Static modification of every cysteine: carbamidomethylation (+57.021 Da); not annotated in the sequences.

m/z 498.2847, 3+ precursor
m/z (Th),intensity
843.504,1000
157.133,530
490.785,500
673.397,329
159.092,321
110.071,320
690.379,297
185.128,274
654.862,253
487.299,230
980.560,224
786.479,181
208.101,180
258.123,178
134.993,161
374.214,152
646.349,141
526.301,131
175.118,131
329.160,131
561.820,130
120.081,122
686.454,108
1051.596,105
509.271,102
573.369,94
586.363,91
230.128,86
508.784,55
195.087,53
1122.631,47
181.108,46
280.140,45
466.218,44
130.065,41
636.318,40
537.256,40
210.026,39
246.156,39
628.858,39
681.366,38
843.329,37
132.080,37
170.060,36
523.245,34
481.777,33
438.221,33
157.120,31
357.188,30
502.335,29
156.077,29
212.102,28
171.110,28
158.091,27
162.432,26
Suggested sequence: IAWAAHGLSVLQAR, 99%
Formula: C68H109N21O17
Error: +0.8 ppm
Cleavages seen: 13 of 13
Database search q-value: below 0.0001
Protein: Phosphatase (RAM_47580, A0A9R0UFK4)
Position in protein: 196-209
Marked peaks: 110.071 = immonium H, 157.133 = a2, 158.091 = y1-NH3, 159.092 = immonium W, 171.110 = internal GL, 175.118 = y1, 185.128 = b2, 195.087 = internal HG, 230.128 = internal AW-CO, 246.156 = y2, 258.123 = internal AW, 280.140 = internal AAH, 329.160 = internal AWA, 357.188 = y3-NH3, 374.214 = y3, 466.218 = internal WAAH, 481.777 = y9-H2O²⁺, 487.299 = y4, 490.785 = y9²⁺, 526.301 = y10²⁺, 561.820 = y11²⁺, 586.363 = y5, 646.349 = y12-NH3²⁺, 654.862 = y12²⁺, 673.397 = y6, 681.366 = y13-H2O²⁺, 690.379 = y13²⁺, 786.479 = y7, 843.504 = y8, 980.560 = y9, 1051.596 = y10, 1122.631 = y11

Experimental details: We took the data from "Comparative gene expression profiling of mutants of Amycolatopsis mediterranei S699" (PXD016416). Sampled organism(s): Amycolatopsis mediterranei S699. Sample details: material: cells. Protease: trypsin. The instrument was Q Exactive.